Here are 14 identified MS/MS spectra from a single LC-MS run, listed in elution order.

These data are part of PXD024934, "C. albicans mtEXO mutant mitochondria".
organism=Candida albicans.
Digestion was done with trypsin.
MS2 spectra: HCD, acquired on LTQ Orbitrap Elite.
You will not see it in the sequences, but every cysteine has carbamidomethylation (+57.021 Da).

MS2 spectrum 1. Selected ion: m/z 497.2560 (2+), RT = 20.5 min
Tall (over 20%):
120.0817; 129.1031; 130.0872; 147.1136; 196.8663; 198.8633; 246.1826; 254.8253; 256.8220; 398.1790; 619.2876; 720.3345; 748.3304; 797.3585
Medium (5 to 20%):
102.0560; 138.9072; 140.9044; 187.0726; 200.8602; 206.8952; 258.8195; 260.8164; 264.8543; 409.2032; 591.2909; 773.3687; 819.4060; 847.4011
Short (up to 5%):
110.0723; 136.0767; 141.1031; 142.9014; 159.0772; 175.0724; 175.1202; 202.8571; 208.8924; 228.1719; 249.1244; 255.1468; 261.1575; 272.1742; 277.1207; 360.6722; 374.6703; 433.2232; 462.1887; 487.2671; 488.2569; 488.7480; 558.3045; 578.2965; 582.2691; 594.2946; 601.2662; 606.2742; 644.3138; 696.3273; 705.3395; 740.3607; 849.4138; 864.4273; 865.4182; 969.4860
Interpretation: FERGEEVK
P(correct): 0.99
Modifications: none
Formula: C43H68N12O15
Bonds covered: 5 of 7
Protein: Ribosomal protein/NADH dehydrogenase domain-containing protein (CAALFM_C701160CA, A0A1D8PQU3)
Order not shown by the fragments: F1-E2, G4-E5
Explained peaks: 748.3304 -> b6; 147.1136 -> y1; 129.1031 -> y1-H2O; 130.0872 -> y1-NH3; 720.3345 -> a6; 120.0817 -> imm. F; 246.1826 -> y2; 619.2876 -> b5; 847.4011 -> b7; 819.4060 -> a7; 591.2909 -> a5; 102.0560 -> imm. E; 228.1719 -> y2-H2O; 249.1244 -> a2; 433.2232 -> b3; 374.6703 -> b6^2; 488.7480 -> precursor-NH3^2; 277.1207 -> b2; 488.2569 -> precursor-H2O^2

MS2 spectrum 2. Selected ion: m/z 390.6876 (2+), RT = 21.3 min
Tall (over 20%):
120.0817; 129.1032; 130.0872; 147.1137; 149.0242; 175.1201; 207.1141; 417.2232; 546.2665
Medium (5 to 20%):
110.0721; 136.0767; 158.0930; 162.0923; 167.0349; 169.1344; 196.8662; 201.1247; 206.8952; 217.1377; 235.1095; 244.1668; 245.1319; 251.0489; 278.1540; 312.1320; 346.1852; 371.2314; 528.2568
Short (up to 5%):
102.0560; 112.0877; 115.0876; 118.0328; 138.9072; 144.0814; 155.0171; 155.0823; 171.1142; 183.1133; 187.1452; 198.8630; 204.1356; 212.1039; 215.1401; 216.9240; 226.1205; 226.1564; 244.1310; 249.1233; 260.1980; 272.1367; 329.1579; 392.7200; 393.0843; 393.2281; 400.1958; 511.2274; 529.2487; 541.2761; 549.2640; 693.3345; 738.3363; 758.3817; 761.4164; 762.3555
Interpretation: SFEAGNR
P(correct): 0.99
Modifications: none
Formula: C32H49N11O12
Bonds covered: 5 of 6
Protein: Uncharacterized protein (CAALFM_C104600CA, A0A1D8PDC7)
Order not shown by the fragments: G5-N6
Explained peaks: 207.1141 -> a2; 546.2665 -> y5; 120.0817 -> imm. F; 417.2232 -> y4; 175.1201 -> y1; 346.1852 -> y3; 235.1095 -> b2; 528.2568 -> y5-H2O; 158.0930 -> y1-NH3; 102.0560 -> imm. E; 112.0877 -> imm. R-NH3; 272.1367 -> y2-NH3; 329.1579 -> y3-NH3; 400.1958 -> y4-NH3; 693.3345 -> y6

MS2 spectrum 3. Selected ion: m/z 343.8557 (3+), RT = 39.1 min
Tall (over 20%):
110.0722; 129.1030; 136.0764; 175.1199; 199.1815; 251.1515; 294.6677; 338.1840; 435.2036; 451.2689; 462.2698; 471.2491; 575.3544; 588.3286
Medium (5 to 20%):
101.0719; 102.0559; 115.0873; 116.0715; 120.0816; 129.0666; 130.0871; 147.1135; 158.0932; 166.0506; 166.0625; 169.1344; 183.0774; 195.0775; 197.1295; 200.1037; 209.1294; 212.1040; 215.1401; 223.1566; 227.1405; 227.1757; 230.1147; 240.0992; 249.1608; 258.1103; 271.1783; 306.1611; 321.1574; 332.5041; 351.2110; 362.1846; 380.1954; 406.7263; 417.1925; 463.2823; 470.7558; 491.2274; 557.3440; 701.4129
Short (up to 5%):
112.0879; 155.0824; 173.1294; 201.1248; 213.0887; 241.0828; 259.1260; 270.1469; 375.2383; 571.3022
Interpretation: AQEIHLYR
P(correct): 0.99
Modifications: none
Formula: C46H72N14O13
Bonds covered: 6 of 7
Protein: Mitochondrial import inner membrane translocase subunit TIM44 (TIM44, Q5A7M2)
Order not shown by the fragments: A1-Q2
Explained peaks: 110.0722 -> imm. H; 451.2689 -> y3; 294.6677 -> y4^2; 175.1199 -> y1; 588.3286 -> y4; 338.1840 -> y2; 471.2491 -> y7-NH3^2; 136.0764 -> imm. Y; 251.1515 -> IH internal; 223.1566 -> IH-CO internal; 406.7263 -> y6-H2O^2; 158.0932 -> y1-NH3; 701.4129 -> y5; 362.1846 -> EIH-H2O internal; 470.7558 -> y7-H2O^2; 183.0774 -> b2-NH3; 240.0992 -> QE-H2O internal; 351.2110 -> y5^2; 321.1574 -> y2-NH3; 102.0559 -> imm. E; 200.1037 -> b2; 101.0719 -> imm. Q; 230.1147 -> QE-CO internal; 380.1954 -> EIH internal; 258.1103 -> QE internal; 112.0879 -> imm. R-NH3; 571.3022 -> y4-NH3

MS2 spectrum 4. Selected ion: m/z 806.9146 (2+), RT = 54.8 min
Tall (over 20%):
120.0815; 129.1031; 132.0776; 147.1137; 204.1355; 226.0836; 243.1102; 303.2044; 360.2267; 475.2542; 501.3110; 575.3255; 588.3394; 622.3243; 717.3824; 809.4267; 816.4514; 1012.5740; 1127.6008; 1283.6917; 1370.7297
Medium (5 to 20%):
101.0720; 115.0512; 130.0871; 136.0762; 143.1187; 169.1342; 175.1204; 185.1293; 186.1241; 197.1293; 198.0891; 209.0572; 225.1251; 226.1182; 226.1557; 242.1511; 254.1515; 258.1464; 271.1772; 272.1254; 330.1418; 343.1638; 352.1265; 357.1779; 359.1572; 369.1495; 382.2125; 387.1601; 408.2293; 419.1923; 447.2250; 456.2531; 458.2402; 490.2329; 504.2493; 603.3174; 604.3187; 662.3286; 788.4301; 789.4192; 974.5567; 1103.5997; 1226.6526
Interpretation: NQSGVDPVVESPTGVK
P(correct): 0.98
Modifications: none
Formula: C68H113N19O26
Bonds covered: 11 of 15
Protein: Aspartate--tRNA ligase (CAALFM_C104030WA, A0A1D8PD81)
Order not shown by the fragments: N1-Q2, P7-V8, P12-T13, G14-V15
Explained peaks: 1012.5740 -> y10; 243.1102 -> b2; 226.0836 -> b2-NH3; 1127.6008 -> y11; 129.1031 -> y1-H2O; 501.3110 -> y5; 588.3394 -> y6; 1370.7297 -> y14; 147.1137 -> y1; 717.3824 -> y7; 816.4514 -> y8; 303.2044 -> y3; 1283.6917 -> y13; 369.1495 -> b4-H2O; 330.1418 -> b3; 130.0871 -> y1-NH3; 101.0720 -> imm. Q; 387.1601 -> b4; 197.1293 -> PV internal; 272.1254 -> GVD internal; 359.1572 -> SGVD internal; 343.1638 -> SPTG internal; 169.1342 -> PV-CO internal; 258.1464 -> TGV internal

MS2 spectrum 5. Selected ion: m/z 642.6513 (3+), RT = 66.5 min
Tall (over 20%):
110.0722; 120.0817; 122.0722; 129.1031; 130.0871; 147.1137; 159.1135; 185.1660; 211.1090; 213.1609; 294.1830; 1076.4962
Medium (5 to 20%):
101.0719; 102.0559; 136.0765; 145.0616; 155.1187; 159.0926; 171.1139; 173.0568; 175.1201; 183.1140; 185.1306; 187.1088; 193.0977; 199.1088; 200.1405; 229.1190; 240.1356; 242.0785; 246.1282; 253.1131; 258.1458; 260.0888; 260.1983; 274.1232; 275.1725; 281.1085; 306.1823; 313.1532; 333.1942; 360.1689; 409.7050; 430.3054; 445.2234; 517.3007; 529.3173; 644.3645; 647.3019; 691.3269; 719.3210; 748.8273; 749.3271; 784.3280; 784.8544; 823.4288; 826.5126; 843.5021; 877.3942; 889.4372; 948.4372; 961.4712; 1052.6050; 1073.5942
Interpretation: AKEIFNQFATEGANEEK
P(correct): 0.90
Modifications: none
Formula: C84H128N22O30
Bonds covered: 5 of 16
Protein: Mitochondrial aspartate-glutamate transporter AGC1 (AGC1, Q5AL11)
Order not shown by the fragments: A1-K2, E3-F8, T10-E11, G12-E16
Explained peaks: 129.1031 -> y1-H2O; 120.0817 -> imm. F; 147.1137 -> y1; 130.0871 -> y1-NH3; 647.3019 -> y6; 183.1140 -> b2-NH3; 258.1458 -> y2-H2O; 877.3942 -> y8; 101.0719 -> imm. Q; 102.0559 -> imm. E; 200.1405 -> b2; 948.4372 -> y9

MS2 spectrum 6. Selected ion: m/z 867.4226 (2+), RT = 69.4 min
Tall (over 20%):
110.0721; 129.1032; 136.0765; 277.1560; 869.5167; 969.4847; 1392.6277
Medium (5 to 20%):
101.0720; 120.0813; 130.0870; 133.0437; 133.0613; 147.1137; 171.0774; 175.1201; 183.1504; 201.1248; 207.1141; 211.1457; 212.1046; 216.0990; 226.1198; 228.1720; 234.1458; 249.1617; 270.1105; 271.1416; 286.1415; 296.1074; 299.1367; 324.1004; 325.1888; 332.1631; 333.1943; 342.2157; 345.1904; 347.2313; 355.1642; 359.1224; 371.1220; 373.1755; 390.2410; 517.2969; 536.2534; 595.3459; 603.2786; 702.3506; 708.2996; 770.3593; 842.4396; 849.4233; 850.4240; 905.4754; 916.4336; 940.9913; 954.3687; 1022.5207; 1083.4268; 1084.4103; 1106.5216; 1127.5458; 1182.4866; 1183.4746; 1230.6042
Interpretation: VKNPIVEMDGDEMTR
P(correct): 0.90
Modifications: none
Formula: C71H120N20O26S2
Bonds covered: 8 of 14
Protein: Isocitrate dehydrogenase [NADP] (IDP2, A0A1D8PS79)
Order not shown by the fragments: V1-K2, P4-I5, M8-D9, G10-D11, E12-T14
Explained peaks: 1392.6277 -> y12; 1182.4866 -> y10; 175.1201 -> y1; 342.2157 -> b3; 228.1720 -> b2; 211.1457 -> b2-NH3; 708.2996 -> y6; 1083.4268 -> y9; 325.1888 -> b3-NH3; 536.2534 -> y4; 954.3687 -> y8

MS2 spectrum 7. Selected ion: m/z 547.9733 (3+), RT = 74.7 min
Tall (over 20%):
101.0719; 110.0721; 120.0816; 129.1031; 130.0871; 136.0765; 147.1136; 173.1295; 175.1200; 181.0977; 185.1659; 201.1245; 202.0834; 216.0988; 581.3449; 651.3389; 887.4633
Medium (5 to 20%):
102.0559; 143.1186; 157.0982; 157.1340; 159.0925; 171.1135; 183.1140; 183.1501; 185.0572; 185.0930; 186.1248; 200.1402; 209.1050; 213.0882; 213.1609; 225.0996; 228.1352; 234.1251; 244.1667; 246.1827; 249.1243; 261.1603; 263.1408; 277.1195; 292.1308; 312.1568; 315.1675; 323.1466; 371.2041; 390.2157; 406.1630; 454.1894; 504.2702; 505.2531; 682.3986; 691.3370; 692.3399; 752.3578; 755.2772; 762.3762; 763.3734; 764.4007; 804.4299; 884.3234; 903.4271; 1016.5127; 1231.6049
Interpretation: LSQVLNGTFTPISHK
P(correct): 0.90
Modifications: none
Formula: C74H120N20O22
Bonds covered: 5 of 14
Protein: Pentafunctional AROM polypeptide (ARO1, Q5AME2)
Order not shown by the fragments: L1-S2, Q3-F9, P11-I12, S13-H14
Explained peaks: 120.0816 -> imm. F; 129.1031 -> y1-H2O; 147.1136 -> y1; 201.1245 -> b2; 173.1295 -> a2; 581.3449 -> y5; 110.0721 -> imm. H; 101.0719 -> imm. Q; 130.0871 -> y1-NH3; 183.1140 -> b2-H2O; 371.2041 -> y3; 312.1568 -> b3-NH3; 315.1675 -> SQV internal; 682.3986 -> y6

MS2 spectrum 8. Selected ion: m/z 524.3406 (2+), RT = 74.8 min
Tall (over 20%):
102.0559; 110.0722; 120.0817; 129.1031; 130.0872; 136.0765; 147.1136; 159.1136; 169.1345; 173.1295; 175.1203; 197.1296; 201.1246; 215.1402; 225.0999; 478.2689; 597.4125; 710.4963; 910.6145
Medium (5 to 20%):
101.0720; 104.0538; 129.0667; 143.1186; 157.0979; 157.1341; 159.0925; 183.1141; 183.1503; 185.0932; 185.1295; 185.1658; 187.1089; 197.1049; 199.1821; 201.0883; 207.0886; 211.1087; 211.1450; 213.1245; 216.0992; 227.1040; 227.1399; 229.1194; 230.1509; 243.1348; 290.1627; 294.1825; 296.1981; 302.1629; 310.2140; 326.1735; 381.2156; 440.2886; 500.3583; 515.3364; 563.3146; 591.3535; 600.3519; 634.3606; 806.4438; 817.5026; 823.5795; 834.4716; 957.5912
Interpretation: HSLPIVILR
P(correct): 0.99
Modifications: none
Formula: C49H86N14O11
Bonds covered: 5 of 8
Protein: Acyltransferase (CAALFM_C601300WA, A0A1D8PPL6)
Order not shown by the fragments: P4-I5, V6-L8
Explained peaks: 110.0722 -> imm. H; 225.0999 -> b2; 710.4963 -> y6; 175.1203 -> y1; 910.6145 -> y8; 823.5795 -> y7; 310.2140 -> PIV internal; 197.1049 -> a2; 207.0886 -> b2-H2O; 515.3364 -> precursor-H2O^2; 500.3583 -> y4
Probable second peptide in the scan: EITNLPSFK (2+, m/z 524.79): 147.1136 -> y1; 243.1348 -> b2; 294.1825 -> y2; 381.2156 -> y3; 478.2689 -> y4; 591.3535 -> y5; 806.4438 -> y7

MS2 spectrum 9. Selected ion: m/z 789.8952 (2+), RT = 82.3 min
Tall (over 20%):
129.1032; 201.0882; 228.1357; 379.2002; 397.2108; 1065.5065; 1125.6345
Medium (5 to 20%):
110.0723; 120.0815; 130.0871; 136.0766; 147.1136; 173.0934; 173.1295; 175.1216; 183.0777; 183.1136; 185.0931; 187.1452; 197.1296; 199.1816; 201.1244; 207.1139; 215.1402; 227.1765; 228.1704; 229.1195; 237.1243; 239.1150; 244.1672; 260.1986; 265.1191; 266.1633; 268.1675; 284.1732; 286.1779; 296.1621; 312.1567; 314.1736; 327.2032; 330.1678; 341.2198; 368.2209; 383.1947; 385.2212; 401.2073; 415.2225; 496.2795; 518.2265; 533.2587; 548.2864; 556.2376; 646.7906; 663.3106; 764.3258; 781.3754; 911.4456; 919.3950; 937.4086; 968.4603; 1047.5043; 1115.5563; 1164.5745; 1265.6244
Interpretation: EAITVPSAFDYTHK
P(correct): 0.99
Modifications: none
Formula: C72H107N17O23
Bonds covered: 10 of 13
Protein: Elongation factor G, mitochondrial (MEF1, Q5AL45)
Order not shown by the fragments: E1-A2, S7-F9
Explained peaks: 1065.5065 -> y9; 201.0882 -> b2; 397.2108 -> b4-H2O; 129.1032 -> y1-H2O; 147.1136 -> y1; 110.0723 -> imm. H; 215.1402 -> IT internal; 136.0766 -> imm. Y; 173.0934 -> a2; 197.1296 -> VP internal; 187.1452 -> IT-CO internal; 130.0871 -> y1-NH3; 548.2864 -> y4; 415.2225 -> b4; 1047.5043 -> y9-H2O; 284.1732 -> y2; 314.1736 -> b3; 533.2587 -> y9^2; 201.1244 -> TV internal; 265.1191 -> YT internal; 1265.6244 -> y11; 496.2795 -> b5-H2O; 173.1295 -> TV-CO internal; 385.2212 -> y3; 663.3106 -> y5; 183.0777 -> b2-H2O; 518.2265 -> PSAFD internal; 183.1136 -> TV-H2O internal; 1164.5745 -> y10; 296.1621 -> b3-H2O; 968.4603 -> y8; 237.1243 -> YT-CO internal; 266.1633 -> y2-H2O; 185.0931 -> PS internal; 120.0815 -> imm. F; 286.1779 -> a3; 239.1150 -> TH internal

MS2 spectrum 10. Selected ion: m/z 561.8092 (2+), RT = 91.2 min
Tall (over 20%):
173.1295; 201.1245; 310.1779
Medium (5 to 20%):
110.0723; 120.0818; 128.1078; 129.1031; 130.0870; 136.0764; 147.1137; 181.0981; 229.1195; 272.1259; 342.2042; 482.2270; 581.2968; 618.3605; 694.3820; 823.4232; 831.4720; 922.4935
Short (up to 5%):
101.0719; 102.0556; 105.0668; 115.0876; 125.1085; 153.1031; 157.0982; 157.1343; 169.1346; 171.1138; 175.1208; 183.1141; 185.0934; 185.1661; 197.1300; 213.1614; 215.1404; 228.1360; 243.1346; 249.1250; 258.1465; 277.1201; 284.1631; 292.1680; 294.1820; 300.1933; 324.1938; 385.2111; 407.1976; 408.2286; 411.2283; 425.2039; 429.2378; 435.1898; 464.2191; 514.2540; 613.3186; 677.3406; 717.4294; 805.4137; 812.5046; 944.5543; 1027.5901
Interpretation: SIVELVGDYK
P(correct): 0.99
Modifications: none
Formula: C51H83N11O17
Bonds covered: 8 of 9
Protein: V-type proton ATPase subunit (VMA6, A0A1D8PKX3)
Order not shown by the fragments: S1-I2
Explained peaks: 173.1295 -> a2; 201.1245 -> b2; 310.1779 -> y2; 229.1195 -> VE internal; 922.4935 -> y8; 482.2270 -> y4; 823.4232 -> y7; 694.3820 -> y6; 136.0764 -> imm. Y; 581.2968 -> y5; 129.1031 -> y1-H2O; 147.1137 -> y1; 342.2042 -> IVE internal; 130.0870 -> y1-NH3; 272.1259 -> VGD internal; 300.1933 -> b3; 185.1661 -> IV-CO internal; 243.1346 -> EL internal; 215.1404 -> EL-CO internal; 425.2039 -> y3; 805.4137 -> y7-H2O; 385.2111 -> LVGD internal; 102.0556 -> imm. E; 429.2378 -> b4; 213.1614 -> IV internal; 407.1976 -> y3-H2O; 292.1680 -> y2-H2O; 464.2191 -> y4-H2O; 183.1141 -> b2-H2O; 411.2283 -> b4-H2O; 157.0982 -> VG internal; 324.1938 -> IVE-H2O internal; 435.1898 -> VGDY internal

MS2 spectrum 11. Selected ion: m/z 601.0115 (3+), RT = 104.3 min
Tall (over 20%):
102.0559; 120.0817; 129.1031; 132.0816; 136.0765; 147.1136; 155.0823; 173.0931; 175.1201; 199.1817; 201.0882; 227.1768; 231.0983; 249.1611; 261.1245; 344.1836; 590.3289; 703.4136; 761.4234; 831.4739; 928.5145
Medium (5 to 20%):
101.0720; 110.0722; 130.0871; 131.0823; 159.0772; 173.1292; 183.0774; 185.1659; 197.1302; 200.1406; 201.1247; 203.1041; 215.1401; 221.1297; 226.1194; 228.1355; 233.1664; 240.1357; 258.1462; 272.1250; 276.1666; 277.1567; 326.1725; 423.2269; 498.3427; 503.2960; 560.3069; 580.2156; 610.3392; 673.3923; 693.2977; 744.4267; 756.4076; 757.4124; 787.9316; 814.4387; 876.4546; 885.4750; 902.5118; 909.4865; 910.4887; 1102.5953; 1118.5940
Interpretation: LLTEIINKDPQLFEK
P(correct): 0.90
Modifications: none
Formula: C83H137N19O25
Bonds covered: 6 of 14
Protein: Phospholipid-transporting ATPase (DNF1, A0A1D8PJN3)
Order not shown by the fragments: T3-I6, N7-K8, P10-L12, F13-E14
Explained peaks: 120.0817 -> imm. F; 199.1817 -> a2; 129.1031 -> y1-H2O; 102.0559 -> imm. E; 147.1136 -> y1; 761.4234 -> y6; 227.1768 -> b2; 344.1836 -> LTE internal; 130.0871 -> y1-NH3; 101.0720 -> imm. Q; 1118.5940 -> y9; 876.4546 -> y7; 258.1462 -> y2-H2O; 423.2269 -> y3; 787.9316 -> y13^2; 326.1725 -> LTE-H2O internal

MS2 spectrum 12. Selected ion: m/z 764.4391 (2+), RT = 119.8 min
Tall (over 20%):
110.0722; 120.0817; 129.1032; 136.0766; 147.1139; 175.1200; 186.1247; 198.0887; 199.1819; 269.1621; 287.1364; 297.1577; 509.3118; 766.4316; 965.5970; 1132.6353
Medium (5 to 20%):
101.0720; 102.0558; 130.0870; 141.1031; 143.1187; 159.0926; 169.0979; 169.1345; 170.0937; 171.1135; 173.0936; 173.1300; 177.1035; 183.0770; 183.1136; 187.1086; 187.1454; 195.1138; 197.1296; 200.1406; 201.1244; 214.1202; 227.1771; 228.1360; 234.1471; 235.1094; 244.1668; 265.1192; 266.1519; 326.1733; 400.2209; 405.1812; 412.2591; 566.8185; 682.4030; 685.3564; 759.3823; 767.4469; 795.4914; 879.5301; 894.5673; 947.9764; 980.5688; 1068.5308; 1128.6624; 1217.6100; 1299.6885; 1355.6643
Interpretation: TANLYAVLGLSHLR
P(correct): 0.99
Modifications: none
Formula: C69H114N20O19
Bonds covered: 8 of 13
Protein: Zuotin (ZUO1, Q5AF98)
Order not shown by the fragments: T1-A2, G9-L13
Explained peaks: 136.0766 -> imm. Y; 110.0722 -> imm. H; 175.1200 -> y1; 965.5970 -> y9; 287.1364 -> b3; 682.4030 -> y6; 1128.6624 -> y10; 795.4914 -> y7; 173.0936 -> b2; 894.5673 -> y8; 400.2209 -> b4

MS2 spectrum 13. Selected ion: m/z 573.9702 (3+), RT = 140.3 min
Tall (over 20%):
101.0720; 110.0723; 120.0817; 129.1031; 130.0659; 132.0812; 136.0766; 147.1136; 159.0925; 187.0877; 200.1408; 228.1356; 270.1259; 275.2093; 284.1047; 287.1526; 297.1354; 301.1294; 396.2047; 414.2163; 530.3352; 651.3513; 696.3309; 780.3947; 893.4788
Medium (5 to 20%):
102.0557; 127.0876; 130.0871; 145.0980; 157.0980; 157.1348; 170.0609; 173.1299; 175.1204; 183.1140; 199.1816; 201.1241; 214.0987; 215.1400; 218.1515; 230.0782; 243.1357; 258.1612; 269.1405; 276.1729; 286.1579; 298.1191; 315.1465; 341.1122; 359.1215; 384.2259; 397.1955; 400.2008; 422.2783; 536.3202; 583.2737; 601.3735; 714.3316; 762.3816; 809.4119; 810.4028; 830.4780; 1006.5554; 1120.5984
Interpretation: QWVWNILEDNFKK
P(correct): 0.99
Modifications: none
Formula: C82H118N20O21
Bonds covered: 11 of 12
Protein: 2-oxoglutarate dehydrogenase, mitochondrial (KGD1, A0A1D8PJ26)
Order not shown by the fragments: Q1-W2
Explained peaks: 120.0817 -> imm. F; 129.1031 -> y1-H2O; 159.0925 -> imm. W; 780.3947 -> y6; 893.4788 -> y7; 696.3309 -> b5-H2O; 200.1408 -> NI-CO internal; 228.1356 -> NI internal; 301.1294 -> WN internal; 275.2093 -> y2; 147.1136 -> y1; 651.3513 -> y5; 414.2163 -> b3; 297.1354 -> b2-H2O; 396.2047 -> b3-H2O; 287.1526 -> a2; 101.0720 -> a1; 130.0871 -> y1-NH3; 1006.5554 -> y8; 298.1191 -> b2-NH3; 714.3316 -> b5; 102.0557 -> imm. E; 809.4119 -> b6-H2O; 341.1122 -> EDN-H2O internal; 286.1579 -> WV internal; 276.1729 -> FK internal; 315.1465 -> b2; 258.1612 -> WV-CO internal; 536.3202 -> y4; 215.1400 -> LE-CO internal; 359.1215 -> EDN internal; 422.2783 -> y3; 400.2008 -> VWN internal; 243.1357 -> LE internal; 1120.5984 -> y9; 762.3816 -> y6-H2O; 230.0782 -> DN internal; 810.4028 -> b6-NH3; 583.2737 -> b4-NH3
Probable second peptide in the scan: GVINIVSGFGATAGAAIAK (3+, m/z 573.00): 157.0980 -> b2; 218.1515 -> y2; 384.2259 -> b4; 530.3352 -> y6; 601.3735 -> y7; 830.4780 -> y10

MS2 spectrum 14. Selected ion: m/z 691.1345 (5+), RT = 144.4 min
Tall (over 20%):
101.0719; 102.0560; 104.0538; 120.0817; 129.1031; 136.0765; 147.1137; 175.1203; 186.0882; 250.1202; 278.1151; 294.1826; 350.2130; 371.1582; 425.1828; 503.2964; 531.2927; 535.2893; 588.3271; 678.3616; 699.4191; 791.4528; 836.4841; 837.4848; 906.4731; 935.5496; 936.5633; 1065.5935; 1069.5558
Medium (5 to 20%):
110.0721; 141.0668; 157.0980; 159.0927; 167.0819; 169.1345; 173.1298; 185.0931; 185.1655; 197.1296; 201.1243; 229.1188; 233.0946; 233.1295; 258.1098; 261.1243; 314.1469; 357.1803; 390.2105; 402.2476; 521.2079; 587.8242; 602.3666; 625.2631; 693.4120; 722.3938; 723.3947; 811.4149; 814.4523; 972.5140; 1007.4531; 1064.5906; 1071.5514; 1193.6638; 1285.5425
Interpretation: NYFAEVEQAAFSPAHTVPYMEPSADPVLQSR
P(correct): 0.90
Modifications: none
Formula: C155H227N39O49S
Bonds covered: 11 of 30
Protein: Peroxisomal catalase (CAT1, O13289)
Order not shown by the fragments: N1-Y2, A4-E5, V6-E21, S23-A24, Q29-S30
Explained peaks: 699.4191 -> y6; 120.0817 -> imm. F; 136.0765 -> imm. Y; 250.1202 -> a2; 371.1582 -> PSAD internal; 102.0560 -> imm. E; 101.0719 -> imm. Q; 503.2964 -> y4; 1069.5558 -> y10; 104.0538 -> imm. M; 278.1151 -> b2; 425.1828 -> b3; 535.2893 -> y10^2; 350.2130 -> y6^2; 175.1203 -> y1; 201.1243 -> TV internal; 169.1345 -> VP-CO internal; 233.1295 -> PY-CO internal; 390.2105 -> y3; 261.1243 -> PY internal; 625.2631 -> b5; 185.0931 -> SP internal; 110.0721 -> imm. H; 258.1098 -> EQ internal; 602.3666 -> y5; 521.2079 -> PYME internal; 814.4523 -> y7; 972.5140 -> y9; 197.1296 -> VP internal; 173.1298 -> TV-CO internal; 157.0980 -> SP-CO internal; 167.0819 -> SP-H2O internal; 229.1188 -> EV internal; 357.1803 -> VEQ internal